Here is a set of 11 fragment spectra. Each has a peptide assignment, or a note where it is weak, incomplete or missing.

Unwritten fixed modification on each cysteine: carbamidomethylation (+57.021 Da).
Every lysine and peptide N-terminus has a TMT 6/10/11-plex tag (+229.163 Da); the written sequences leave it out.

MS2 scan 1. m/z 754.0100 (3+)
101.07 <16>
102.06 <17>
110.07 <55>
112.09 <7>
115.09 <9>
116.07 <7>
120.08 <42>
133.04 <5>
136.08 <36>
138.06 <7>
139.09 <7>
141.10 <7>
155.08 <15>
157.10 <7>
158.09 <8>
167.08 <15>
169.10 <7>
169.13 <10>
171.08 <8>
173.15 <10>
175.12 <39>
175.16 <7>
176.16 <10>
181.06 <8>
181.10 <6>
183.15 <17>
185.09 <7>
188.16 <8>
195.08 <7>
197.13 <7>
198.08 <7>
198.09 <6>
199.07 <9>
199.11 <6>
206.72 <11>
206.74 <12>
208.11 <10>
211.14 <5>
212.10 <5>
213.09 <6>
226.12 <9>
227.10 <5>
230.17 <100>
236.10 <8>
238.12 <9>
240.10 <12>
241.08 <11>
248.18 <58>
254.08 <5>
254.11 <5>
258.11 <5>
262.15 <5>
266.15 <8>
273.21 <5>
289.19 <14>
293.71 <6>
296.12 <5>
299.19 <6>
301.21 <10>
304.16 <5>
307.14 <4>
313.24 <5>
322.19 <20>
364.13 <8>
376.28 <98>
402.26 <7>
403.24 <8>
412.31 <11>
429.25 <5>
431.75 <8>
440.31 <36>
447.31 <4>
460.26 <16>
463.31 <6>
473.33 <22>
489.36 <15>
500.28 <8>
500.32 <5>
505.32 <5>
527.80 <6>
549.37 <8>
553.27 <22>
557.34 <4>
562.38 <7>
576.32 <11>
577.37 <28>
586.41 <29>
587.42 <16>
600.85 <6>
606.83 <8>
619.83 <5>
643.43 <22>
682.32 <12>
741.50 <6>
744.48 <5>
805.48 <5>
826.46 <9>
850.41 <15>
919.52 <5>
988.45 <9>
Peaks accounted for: nothing assigned
Sequence: unidentified

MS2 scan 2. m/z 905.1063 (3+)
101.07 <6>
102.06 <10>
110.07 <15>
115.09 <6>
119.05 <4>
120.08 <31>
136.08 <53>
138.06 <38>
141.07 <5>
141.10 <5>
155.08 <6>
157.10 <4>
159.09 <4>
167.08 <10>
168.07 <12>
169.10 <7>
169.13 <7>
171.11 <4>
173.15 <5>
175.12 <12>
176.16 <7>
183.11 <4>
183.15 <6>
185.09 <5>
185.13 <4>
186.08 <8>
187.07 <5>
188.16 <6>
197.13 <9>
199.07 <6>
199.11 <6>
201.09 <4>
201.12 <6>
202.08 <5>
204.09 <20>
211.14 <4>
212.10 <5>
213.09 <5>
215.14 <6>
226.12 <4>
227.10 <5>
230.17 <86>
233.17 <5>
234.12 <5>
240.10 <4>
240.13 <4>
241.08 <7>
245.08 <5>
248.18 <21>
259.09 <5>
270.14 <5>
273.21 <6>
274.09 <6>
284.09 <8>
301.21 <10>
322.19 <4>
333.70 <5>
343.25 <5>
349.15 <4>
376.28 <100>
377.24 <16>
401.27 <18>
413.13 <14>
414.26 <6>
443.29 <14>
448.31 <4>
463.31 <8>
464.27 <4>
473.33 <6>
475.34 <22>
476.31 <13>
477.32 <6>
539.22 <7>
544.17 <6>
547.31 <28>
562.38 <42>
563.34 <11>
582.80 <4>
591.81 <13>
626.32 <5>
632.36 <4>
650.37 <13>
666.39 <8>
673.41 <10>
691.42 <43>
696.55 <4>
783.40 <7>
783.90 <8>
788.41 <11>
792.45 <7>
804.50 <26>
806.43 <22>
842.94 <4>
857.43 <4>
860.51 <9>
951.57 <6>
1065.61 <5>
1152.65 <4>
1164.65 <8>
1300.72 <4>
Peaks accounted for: nothing assigned
Sequence: no confident match

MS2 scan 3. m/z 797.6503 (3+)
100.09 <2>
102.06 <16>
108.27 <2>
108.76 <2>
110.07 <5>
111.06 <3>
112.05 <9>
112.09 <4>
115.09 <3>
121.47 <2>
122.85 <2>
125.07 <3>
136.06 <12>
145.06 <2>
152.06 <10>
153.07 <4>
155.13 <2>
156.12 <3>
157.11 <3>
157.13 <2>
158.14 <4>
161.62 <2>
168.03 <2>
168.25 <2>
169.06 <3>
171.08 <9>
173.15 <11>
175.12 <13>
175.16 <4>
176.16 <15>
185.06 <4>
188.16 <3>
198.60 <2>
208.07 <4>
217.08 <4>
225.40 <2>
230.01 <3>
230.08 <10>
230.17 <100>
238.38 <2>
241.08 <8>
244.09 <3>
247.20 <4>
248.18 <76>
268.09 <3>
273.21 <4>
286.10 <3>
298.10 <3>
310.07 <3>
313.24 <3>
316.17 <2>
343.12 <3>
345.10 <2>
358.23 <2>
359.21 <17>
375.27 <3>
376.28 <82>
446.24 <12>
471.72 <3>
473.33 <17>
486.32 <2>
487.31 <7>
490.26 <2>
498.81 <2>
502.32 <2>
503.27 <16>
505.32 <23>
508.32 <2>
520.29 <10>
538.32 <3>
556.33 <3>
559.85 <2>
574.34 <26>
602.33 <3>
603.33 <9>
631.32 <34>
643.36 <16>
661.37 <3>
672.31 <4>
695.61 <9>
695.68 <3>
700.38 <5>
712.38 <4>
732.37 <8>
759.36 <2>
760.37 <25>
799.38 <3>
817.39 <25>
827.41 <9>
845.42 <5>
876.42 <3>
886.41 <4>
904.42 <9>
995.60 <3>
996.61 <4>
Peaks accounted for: nothing assigned
Sequence: no confident match

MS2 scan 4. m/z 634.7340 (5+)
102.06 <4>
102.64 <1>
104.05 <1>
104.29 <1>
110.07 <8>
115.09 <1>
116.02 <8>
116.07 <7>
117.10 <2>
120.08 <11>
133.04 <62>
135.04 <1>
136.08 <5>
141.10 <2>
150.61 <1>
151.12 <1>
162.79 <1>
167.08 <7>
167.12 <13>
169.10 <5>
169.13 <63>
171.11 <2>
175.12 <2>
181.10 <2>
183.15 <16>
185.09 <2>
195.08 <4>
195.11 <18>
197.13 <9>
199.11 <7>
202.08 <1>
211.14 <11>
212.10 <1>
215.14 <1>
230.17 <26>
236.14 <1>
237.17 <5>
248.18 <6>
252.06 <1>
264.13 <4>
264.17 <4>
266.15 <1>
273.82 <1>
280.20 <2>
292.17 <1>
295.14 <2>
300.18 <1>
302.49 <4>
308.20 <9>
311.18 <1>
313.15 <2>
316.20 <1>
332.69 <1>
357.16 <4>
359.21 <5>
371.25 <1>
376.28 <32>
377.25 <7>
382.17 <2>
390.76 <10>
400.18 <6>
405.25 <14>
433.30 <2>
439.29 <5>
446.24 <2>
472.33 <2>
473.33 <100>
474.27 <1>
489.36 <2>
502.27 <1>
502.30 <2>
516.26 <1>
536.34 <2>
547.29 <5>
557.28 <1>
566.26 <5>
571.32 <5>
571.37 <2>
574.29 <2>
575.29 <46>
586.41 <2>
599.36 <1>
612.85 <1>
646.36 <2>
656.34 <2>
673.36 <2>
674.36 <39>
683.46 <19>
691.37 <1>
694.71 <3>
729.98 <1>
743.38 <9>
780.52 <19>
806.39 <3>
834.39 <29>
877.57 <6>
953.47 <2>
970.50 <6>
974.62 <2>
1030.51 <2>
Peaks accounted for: nothing assigned
Sequence: unidentified

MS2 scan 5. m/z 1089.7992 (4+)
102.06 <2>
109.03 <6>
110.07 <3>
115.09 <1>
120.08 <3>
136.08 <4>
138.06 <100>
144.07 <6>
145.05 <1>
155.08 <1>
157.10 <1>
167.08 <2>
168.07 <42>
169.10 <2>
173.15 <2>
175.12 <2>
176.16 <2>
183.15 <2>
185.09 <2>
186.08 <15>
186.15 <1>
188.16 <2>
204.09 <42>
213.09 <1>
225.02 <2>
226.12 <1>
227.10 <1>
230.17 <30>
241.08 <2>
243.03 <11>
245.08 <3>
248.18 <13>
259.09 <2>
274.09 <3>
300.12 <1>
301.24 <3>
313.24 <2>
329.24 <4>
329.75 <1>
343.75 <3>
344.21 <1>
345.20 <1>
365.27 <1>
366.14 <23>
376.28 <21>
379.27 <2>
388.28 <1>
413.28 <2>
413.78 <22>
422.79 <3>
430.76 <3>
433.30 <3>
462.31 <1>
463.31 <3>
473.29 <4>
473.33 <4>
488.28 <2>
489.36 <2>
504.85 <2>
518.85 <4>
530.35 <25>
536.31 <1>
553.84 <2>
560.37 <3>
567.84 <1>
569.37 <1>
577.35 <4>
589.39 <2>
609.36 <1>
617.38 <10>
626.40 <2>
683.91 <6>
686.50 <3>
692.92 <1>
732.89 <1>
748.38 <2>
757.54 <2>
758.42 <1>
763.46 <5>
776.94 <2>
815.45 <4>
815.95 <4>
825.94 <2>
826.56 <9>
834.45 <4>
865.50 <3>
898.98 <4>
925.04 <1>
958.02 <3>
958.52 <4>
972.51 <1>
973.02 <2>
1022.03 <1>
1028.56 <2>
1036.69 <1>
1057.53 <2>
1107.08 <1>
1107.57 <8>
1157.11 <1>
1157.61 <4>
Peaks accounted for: nothing assigned
Sequence: unassigned

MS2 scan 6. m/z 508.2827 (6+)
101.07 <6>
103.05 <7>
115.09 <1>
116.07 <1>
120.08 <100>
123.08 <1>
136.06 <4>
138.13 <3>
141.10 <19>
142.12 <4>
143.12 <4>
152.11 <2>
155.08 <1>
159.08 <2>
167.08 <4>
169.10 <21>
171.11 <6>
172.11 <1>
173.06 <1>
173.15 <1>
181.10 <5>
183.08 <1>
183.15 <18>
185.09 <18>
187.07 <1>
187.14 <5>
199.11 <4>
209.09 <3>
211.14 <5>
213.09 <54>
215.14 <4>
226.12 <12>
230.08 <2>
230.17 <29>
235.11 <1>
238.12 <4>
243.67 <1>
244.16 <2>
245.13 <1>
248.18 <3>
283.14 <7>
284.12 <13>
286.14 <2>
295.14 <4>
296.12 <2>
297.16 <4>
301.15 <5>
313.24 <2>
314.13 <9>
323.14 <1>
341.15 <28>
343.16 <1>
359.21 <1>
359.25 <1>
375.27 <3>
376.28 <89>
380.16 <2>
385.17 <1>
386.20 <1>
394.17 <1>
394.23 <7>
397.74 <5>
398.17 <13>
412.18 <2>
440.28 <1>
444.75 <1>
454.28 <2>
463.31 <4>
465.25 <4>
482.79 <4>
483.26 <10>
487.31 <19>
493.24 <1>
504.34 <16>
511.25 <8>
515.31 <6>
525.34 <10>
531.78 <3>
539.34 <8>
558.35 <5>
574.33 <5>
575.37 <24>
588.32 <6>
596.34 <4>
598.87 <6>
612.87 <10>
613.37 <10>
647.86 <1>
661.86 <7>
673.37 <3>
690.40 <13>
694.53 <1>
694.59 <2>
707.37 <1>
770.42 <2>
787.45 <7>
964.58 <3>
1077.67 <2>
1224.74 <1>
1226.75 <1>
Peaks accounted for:
376.28: y1
504.34: y2
575.37: y3
690.40: y4
787.45: y5
394.23: y5^2
444.75: y6^2
359.21: b1
515.31: b2
531.78: b7^2
588.32: b8^2
661.86: b9^2
359.25: y1-NH3
244.16: y2-NH3^2
558.35: y3-NH3
673.37: y4-NH3
770.42: y5-NH3
397.74: b5-H3PO4^2
454.28: b6-H3PO4^2
964.58: b7-H3PO4
482.79: b7-H3PO4^2
1077.67: b8-H3PO4
539.34: b8-H3PO4^2
1224.74: b9-H3PO4
612.87: b9-H3PO4^2
141.10: PA-CO internal
143.12: LG-CO internal
159.08: DA-CO internal
169.10: PA internal
171.11: LG internal
173.06: GD internal
181.10: TP-H2O internal
183.15: PI-CO internal
185.09: PD-CO internal
187.07: DA internal
187.14: LT-CO internal
199.11: TP internal
211.14: PI internal
213.09: PD internal
215.14: LT internal
226.12: PAG internal
230.08: GDG internal
245.13: FP internal
284.12: PDA internal
286.14: DGL internal
296.12: TPD-H2O internal
314.13: TPD internal
341.15: PAGD internal
343.16: GDGL internal
385.17: TPDA internal
394.17: IS[Phospho]L internal
398.17: PAGDG internal
412.18: PDAQ internal
511.25: PAGDGL internal
101.07: immonium Q
120.08: immonium F
230.17: whole tag
613.37: b9-H3PO4^2 13C
Sequence: ERPIS[Phospho]LGIFPLPAGDGLLTPDAQK picked at isotope +1 - 99%
PTMs: phosphorylation on S5
Chemical formula: C130[13C]8H226N31[15N]2O41P

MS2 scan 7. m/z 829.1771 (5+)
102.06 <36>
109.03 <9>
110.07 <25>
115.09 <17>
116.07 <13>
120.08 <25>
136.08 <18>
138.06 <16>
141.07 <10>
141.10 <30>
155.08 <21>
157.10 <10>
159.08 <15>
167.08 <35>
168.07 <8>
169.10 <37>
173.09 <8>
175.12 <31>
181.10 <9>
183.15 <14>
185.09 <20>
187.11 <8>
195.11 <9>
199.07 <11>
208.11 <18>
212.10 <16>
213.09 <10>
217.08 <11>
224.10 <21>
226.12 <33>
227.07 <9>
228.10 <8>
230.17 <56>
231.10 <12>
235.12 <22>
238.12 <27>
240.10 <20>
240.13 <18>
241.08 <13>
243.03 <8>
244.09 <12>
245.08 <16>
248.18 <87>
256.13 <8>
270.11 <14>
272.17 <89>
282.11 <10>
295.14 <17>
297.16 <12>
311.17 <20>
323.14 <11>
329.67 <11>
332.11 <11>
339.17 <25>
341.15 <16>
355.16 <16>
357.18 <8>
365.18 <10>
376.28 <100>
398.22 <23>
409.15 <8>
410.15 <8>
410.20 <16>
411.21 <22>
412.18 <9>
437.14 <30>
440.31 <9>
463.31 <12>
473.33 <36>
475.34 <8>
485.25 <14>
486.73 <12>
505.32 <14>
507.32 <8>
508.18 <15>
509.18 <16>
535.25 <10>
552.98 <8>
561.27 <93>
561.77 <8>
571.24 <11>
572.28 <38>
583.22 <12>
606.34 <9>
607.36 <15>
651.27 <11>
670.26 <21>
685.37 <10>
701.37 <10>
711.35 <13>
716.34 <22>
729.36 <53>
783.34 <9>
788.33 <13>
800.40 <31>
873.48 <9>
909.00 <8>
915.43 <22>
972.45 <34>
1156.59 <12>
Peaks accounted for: nothing assigned
Sequence: unidentified

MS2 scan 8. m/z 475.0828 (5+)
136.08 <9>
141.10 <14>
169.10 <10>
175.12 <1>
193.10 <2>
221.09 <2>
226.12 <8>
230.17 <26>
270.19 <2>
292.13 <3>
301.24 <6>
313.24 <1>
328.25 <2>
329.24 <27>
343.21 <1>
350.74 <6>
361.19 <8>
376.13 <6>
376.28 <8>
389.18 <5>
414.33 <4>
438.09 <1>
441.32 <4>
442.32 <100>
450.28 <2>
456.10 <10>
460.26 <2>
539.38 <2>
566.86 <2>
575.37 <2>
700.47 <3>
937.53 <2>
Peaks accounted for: nothing assigned
Sequence: no peptide assigned

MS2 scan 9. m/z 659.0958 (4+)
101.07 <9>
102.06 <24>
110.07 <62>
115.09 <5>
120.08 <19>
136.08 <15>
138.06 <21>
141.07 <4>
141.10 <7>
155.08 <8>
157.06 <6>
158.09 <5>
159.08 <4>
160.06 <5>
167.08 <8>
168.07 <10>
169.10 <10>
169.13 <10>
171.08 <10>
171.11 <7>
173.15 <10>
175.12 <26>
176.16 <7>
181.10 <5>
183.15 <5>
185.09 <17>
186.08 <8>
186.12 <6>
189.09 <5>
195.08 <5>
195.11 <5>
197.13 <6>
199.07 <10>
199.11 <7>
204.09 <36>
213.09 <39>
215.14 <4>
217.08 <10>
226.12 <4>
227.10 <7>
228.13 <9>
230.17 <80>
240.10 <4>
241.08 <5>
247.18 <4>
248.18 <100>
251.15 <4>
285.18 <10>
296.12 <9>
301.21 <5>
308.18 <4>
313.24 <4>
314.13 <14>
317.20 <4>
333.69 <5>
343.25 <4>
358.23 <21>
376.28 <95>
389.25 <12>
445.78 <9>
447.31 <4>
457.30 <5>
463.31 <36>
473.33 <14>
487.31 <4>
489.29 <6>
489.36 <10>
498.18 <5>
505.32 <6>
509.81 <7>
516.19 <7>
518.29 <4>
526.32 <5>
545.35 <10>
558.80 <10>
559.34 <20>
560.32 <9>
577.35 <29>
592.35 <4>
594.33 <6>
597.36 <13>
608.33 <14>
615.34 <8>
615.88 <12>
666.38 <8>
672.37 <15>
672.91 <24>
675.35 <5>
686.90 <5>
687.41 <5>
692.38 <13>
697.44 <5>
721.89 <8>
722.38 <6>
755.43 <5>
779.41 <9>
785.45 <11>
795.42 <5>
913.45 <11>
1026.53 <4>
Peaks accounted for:
376.28: y1
463.31: y2
577.35: y3
692.38: y4
779.41: y5
317.20: b1
558.80: b6^2
608.33: b7^2
721.89: b9^2
559.34: y3-H2O
560.32: y3-NH3
675.35: y4-NH3
445.78: b4-H3PO4^2
509.81: b6-H3PO4^2
615.88: b8-H3PO4^2
672.91: b9-H3PO4^2
228.13: GAV internal
296.12: PDT-H2O internal
314.13: PDT internal
516.19: PDTSD internal
120.08: immonium F
230.17: whole tag
Sequence: SKFS[Phospho]GAVLNVPDTSDNSK - 85% or S[Phospho]KFSGAVLNVPDTSDNSK - 5%
Localization is not certain.
PTMs: phosphorylation on S4
Chemical formula: C103[13C]12H189N25[15N]3O39P

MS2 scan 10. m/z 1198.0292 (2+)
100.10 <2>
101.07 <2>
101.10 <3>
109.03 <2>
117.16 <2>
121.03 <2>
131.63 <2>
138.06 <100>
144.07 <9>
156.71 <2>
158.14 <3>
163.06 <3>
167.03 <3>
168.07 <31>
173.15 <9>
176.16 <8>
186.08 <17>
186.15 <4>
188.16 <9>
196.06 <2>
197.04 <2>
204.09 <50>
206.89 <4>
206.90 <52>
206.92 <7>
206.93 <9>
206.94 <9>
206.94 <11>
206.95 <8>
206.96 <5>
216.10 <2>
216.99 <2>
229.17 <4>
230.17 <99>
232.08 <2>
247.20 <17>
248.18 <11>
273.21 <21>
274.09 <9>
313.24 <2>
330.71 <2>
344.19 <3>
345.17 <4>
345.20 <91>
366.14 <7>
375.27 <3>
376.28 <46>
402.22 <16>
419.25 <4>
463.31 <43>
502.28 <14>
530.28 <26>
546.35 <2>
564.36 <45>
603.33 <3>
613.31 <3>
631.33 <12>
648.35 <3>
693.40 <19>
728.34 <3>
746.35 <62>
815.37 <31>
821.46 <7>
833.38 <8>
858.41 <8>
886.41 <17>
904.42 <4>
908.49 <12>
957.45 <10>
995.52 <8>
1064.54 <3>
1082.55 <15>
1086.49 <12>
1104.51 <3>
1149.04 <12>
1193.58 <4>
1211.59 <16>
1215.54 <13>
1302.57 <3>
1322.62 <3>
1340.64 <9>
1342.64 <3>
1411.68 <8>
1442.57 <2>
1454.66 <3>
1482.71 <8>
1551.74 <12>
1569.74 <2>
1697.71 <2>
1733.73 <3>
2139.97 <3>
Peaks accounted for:
376.28: y1
463.31: y2
564.36: y3
693.40: y4
821.46: y5
908.49: y6
995.52: y7
1082.55: y8
1211.59: y9
1340.64: y10
1411.68: y11
1482.71: y12
345.20: b1
402.22: b2
530.28: b3
631.33: b4
746.35: b5
546.35: y3-H2O
1064.54: y8-H2O
1193.58: y9-H2O
1322.62: y10-H2O
1551.74: y13-H3PO4
613.31: b4-H2O
728.34: b5-H2O
815.37: b6-H3PO4
886.41: b7-H3PO4
957.45: b8-H3PO4
1086.49: b9-H3PO4
1215.54: b10-H3PO4
1302.57: b11-H3PO4
1733.73: b15-H3PO4
502.28: a3
603.33: a4
1149.04: precursor-H3PO4^2
216.10: SQ internal
101.07: immonium Q
230.17: whole tag
Sequence: DGQTDS[Phospho]AAEESSSQETSK - 99%
PTMs: phosphorylation on S6
Chemical formula: C86[13C]8H154N23[15N]2O45P

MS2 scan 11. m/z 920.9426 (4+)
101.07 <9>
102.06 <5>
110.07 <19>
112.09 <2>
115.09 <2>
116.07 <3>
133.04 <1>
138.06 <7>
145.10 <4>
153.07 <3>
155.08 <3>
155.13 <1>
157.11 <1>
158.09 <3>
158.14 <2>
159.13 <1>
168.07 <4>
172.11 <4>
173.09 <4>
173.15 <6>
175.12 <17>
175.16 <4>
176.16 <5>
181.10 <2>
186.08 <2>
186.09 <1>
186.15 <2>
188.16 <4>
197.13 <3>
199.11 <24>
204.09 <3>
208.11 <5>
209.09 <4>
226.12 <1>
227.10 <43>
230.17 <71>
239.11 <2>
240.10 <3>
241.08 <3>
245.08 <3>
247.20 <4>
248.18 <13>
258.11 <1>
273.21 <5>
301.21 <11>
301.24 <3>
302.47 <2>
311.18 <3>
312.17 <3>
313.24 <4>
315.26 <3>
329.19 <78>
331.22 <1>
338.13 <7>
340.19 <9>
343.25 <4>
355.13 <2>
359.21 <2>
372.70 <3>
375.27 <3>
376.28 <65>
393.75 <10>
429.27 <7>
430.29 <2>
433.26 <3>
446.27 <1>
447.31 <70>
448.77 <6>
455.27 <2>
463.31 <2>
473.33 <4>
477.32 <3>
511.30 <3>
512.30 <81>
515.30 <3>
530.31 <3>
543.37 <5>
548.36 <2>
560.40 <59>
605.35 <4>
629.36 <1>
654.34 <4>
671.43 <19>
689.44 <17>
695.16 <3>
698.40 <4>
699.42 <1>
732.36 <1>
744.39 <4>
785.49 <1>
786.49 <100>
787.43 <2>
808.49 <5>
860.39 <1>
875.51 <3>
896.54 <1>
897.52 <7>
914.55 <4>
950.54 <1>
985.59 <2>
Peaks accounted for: nothing assigned
Sequence: no reliable match

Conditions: Sample source (organism): Homo sapiens. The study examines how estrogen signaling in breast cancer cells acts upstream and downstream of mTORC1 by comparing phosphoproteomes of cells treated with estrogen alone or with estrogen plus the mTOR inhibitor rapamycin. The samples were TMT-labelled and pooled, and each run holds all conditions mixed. The spectra were recorded on Q Exactive.